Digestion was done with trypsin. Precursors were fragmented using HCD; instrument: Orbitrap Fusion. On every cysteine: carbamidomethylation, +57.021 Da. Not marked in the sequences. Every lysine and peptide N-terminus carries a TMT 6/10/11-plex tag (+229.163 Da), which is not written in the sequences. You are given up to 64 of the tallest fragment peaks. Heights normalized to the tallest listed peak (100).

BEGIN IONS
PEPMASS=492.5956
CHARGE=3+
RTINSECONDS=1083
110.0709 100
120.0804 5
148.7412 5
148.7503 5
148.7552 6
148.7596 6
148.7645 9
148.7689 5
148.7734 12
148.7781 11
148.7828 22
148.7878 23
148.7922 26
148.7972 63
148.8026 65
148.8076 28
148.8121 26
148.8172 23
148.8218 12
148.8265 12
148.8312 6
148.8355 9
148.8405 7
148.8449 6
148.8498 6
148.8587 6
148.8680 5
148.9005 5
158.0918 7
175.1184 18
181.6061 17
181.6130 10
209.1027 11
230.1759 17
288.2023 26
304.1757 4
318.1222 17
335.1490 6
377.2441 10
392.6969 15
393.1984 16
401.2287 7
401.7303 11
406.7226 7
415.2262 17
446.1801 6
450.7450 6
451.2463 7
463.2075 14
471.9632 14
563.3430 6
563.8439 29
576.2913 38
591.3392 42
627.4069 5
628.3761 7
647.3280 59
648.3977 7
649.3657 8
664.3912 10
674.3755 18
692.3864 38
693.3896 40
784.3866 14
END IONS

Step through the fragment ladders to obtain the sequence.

In neutral form, the 3+ precursor at m/z 492.5956 has a mass of 1474.765 Da.

y series, read from the C-terminus, starting from water plus a proton (19.018):
y1 175.1184: +156.1006 = R
y2 335.1490: +160.0306 = C(+57.02)
y3 463.2075: +128.0585 = Q
y4 576.2913: +113.0838 = L/I
y5 647.3280: +71.0367 = A
y6 784.3866: +137.0586 = H
Mass difference, last y ion to MH+: 691.39 = an open gap

b ions read from the N-terminal end; the starting point is a proton (1.007):
b? 591.3392: +590.3319 = an open gap
b? 692.3864: +101.0472 = T

From these steps alone: <gap 590.3319>THALQCR. Mass does not tell L from I, so L stands for either.

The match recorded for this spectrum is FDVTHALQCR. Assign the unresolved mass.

590.3319 = (+229.16)-FDV (calculated 590.327)
Total: 1474.755 Da calculated, 1474.765 Da from the precursor.

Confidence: 0.99
Assigned peaks: {"110.0709": "immonium H", "120.0804": "immonium F", "158.0918": "y1-NH3", "175.1184": "y1", "318.1222": "y2-NH3", "335.1490": "y2", "392.6969": "y6(2+)", "415.2262": "b5(2+)", "446.1801": "y3-NH3", "450.7450": "b6(2+)", "463.2075": "y3", "563.3430": "a3", "576.2913": "y4", "591.3392": "b3", "647.3280": "y5", "674.3755": "b4-H2O", "692.3864": "b4", "784.3866": "y6"}